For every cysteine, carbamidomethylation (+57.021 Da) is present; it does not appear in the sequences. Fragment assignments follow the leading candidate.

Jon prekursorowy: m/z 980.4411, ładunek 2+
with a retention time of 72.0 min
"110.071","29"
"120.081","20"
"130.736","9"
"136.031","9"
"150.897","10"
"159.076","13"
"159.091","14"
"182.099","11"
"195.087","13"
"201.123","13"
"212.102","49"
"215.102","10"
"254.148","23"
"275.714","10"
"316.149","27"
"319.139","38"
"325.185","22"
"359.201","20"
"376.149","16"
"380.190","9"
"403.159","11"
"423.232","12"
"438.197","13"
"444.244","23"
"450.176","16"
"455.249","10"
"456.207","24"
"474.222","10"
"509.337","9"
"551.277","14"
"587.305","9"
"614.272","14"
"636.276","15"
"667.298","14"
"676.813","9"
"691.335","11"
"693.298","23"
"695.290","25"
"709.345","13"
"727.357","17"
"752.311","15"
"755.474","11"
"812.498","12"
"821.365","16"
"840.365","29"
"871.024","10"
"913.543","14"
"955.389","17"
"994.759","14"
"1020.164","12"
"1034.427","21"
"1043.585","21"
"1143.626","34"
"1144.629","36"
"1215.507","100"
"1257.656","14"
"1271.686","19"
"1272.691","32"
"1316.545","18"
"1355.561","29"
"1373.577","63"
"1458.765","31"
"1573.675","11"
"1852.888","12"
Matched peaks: 110.07 [imm. H], 120.08 [imm. F], 159.08 [b2], 201.12 [internal SL], 254.15 [b3-H2O], 316.15 [internal IDS], 319.14 [y2], 376.15 [internal PYD], 450.18 [y3], 456.21 [b5-H2O], 474.22 [b5], 587.31 [b6], 636.28 [y5], 693.30 [y6], 727.36 [b8-H2O], 840.37 [y7], 955.39 [y8], 1215.51 [y10], 1316.55 [y11], 1355.56 [y12-H2O], 1373.58 [y12], 1573.68 [y14]
Top hit: GTIDSLGTPYDFGSVMHY
Confidence: almost certain
Formula: C88H126N20O29S | Share of listed intensity explained: 45% | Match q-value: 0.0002 | Measured neutral mass: 1958.868 Da | Termini: one end was not made by the enzyme | Residues the ladder does not order: G1-T2, I3-D4, P9-Y10, S14-V15, H17-Y18

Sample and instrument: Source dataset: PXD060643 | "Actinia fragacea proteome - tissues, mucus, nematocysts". The sample material stems from Actinia fragacea. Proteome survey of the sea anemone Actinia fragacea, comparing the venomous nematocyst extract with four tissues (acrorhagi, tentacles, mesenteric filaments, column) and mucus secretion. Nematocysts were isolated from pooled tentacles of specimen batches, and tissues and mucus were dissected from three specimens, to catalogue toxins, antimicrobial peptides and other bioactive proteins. Experimental condition: extract: SDT buffer protein extract, trypsin digest. The digest was prepared with trypsin. The peptides were measured on Q Exactive HF.